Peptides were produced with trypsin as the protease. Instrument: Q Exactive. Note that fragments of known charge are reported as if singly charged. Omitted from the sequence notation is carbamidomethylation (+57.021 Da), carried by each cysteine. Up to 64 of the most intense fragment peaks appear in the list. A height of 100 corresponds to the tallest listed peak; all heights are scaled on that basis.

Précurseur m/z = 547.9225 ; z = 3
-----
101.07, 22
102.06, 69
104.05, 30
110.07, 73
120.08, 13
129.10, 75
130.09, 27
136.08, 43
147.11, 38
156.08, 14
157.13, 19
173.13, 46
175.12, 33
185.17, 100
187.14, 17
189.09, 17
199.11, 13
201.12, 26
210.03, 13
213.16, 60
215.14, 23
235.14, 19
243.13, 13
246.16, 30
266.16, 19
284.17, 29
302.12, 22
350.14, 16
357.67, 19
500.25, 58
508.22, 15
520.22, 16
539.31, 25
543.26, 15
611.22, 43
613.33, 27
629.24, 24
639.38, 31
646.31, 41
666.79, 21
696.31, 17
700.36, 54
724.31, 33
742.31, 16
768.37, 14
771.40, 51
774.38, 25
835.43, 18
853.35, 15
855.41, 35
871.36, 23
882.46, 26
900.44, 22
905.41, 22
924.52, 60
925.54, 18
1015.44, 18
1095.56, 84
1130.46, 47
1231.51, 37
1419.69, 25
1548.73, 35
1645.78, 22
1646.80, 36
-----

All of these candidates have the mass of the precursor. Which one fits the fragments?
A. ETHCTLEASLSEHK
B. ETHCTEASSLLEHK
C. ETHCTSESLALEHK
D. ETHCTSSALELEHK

Which one? A, ETHCTLEASLSEHK. Matched b and y fragment ions: 10 for A, 4 for B, 3 for C and 3 for D.

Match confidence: confident
Ion assignments: y1-H2O at 129.10, imm H at 110.07, a1 at 102.06, y4 at 500.25, y6 at 700.36, y7 at 771.40, b5-H2O at 611.22, y1 at 147.11, b6-H2O at 724.31, y2 at 284.17, y5 at 613.33, y1-NH3 at 130.09, b5 at 629.24, b7 at 871.36, y8 at 900.44, y2-H2O at 266.16, b6 at 742.31, b3-H2O at 350.14, b7-H2O at 853.35